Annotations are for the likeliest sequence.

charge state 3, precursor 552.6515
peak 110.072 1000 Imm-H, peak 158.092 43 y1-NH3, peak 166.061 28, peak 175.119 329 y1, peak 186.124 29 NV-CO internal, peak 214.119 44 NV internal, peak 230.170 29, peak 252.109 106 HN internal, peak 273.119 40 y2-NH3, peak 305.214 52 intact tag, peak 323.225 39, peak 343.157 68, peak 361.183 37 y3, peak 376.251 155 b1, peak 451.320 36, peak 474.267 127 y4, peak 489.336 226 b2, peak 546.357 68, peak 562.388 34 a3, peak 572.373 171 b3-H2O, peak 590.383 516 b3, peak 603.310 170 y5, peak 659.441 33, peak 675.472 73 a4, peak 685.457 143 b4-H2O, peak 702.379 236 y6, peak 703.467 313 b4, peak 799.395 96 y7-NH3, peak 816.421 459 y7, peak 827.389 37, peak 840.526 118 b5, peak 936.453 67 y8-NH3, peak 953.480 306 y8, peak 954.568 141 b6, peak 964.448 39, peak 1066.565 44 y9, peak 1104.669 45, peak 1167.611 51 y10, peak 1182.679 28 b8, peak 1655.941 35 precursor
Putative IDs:
  (tmtpro)-ALTIHNVELADR (near certain)
Modified residues: a TMTpro tag on the N-terminus
Molecular formula: C66[13C]7H123N19[15N]2O22
Calculated mass: 1654.9327 Da
Error: -0.0 ppm
Matched intensity: 93%
Bonds covered: 10 of 11
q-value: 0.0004
Protein match: Obscurin-like protein 1 (OBSL1, A0A9F2R4A6)
Location: 2239-2250

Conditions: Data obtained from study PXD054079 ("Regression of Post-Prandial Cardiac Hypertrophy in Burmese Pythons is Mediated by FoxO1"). Sample: Python bivittatus. Sample details: material: heart ventricle tissue; mixed: pooled feeding timepoints (TMT multiplex). Enzyme: trypsin. Spectra from Q Exactive HF-X. Fragment peaks have been charge-reduced to 1+ wherever their charge could be determined.